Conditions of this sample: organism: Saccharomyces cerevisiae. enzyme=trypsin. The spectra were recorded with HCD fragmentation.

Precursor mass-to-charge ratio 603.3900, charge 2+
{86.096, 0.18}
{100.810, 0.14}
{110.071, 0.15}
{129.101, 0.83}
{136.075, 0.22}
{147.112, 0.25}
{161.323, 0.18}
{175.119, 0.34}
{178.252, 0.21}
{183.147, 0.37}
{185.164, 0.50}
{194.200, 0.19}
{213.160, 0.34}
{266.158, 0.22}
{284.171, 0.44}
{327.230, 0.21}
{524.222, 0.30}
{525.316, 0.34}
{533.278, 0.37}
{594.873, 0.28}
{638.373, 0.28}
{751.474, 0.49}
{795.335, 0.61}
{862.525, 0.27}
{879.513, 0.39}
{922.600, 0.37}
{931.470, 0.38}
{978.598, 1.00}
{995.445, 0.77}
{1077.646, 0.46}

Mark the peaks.
m/z 147.112: y(1) +K
m/z 284.171: y(2) +H
m/z 525.316: y(4) +LQ
m/z 751.474: y(6) +LI
m/z 978.598: y(8) +VQ
m/z 327.230: b(3) +KVV
m/z 922.600: b(8)
m/z 129.101: y(1)-H2O
m/z 266.158: y(2)-H2O
m/z 862.525: y(7)-NH3
m/z 594.873: p-NH3 2+
m/z 86.096: imm(L/I)
m/z 110.071: imm(H)

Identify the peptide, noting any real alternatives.
KVVQLILQHK [almost certain]